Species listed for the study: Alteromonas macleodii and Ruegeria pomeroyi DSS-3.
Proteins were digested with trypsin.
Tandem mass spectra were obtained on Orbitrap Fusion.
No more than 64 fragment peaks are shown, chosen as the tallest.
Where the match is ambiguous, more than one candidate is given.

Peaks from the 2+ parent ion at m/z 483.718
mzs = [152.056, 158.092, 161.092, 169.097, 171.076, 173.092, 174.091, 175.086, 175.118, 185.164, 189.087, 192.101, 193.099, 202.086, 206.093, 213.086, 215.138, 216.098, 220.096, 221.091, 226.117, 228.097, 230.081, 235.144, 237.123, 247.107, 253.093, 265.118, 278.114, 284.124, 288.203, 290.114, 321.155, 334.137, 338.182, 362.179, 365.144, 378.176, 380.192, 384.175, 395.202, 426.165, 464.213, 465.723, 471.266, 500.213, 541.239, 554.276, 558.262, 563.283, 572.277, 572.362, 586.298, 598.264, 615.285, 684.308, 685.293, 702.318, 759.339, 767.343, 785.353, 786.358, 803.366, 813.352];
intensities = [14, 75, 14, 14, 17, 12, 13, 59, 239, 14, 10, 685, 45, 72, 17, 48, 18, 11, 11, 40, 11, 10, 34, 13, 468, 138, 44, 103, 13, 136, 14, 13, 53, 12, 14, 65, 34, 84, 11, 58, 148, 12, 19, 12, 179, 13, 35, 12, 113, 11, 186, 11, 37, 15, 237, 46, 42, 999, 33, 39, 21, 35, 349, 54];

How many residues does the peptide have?
The peptide has 8 residues.

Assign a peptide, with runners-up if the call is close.
* YTSGYGYR	99%

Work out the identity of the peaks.
175.118 = y1+ +R | 338.182 = y2+ +Y | 395.202 = y3+ +G | 558.262 = y4+ +Y | 615.285 = y5+ +G | 702.318 = y6+ +S | 803.366 = y7+ +T | 265.118 = b2+ +YT | 158.092 = y1-NH3+ | 321.155 = y2-NH3+ | 378.176 = y3-NH3+ | 541.239 = y4-NH3+ | 598.264 = y5-NH3+ | 684.308 = y6-H2O+ | 685.293 = y6-NH3+ | 785.353 = y7-H2O+ | 247.107 = b2-H2O+ | 334.137 = b3-H2O+ | 237.123 = a2+ | 161.092 = internal TS-CO | 171.076 = internal TS-H2O | 189.087 = internal TS | 193.099 = internal GY-CO | 221.091 = internal GY | 278.114 = internal GYG | 365.144 = internal SGYG